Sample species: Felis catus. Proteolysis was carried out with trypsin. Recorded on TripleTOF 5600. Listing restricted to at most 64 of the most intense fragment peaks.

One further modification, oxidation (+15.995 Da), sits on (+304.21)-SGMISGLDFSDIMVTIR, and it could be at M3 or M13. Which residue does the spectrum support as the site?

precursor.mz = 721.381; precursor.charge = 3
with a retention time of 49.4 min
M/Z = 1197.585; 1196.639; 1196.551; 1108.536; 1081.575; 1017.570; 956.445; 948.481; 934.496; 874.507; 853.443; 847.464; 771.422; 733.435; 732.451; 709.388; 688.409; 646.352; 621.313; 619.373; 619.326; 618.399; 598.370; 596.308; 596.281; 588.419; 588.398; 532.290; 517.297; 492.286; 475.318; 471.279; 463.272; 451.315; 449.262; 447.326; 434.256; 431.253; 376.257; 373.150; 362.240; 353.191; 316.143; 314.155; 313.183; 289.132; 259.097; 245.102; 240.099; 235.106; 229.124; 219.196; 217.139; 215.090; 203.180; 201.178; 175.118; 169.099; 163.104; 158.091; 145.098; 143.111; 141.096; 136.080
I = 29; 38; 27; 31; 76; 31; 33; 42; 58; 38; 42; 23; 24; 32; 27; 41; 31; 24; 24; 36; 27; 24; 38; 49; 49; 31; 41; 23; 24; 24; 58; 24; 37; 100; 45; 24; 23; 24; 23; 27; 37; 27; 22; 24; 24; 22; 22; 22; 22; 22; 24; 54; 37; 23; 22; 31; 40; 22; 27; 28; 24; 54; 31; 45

The answer is M3, corresponding to (+304.21)-SGM(+15.99)ISGLDFSDIMVTIR. M3 accounts for b3 at 596.308, y8 at 934.496 and y9 at 1081.575, which M13 cannot do.

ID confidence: 99%
Explained peaks: y9 1081.575, y8 934.496, b3 596.308, b2 449.262, b6 853.443, b4 709.388, y1 175.118, y1-NH3 158.091, y6 732.451, y11-H2O(2+) 646.352, b2-H2O 431.253, y9-H2O(2+) 532.290, y7 847.464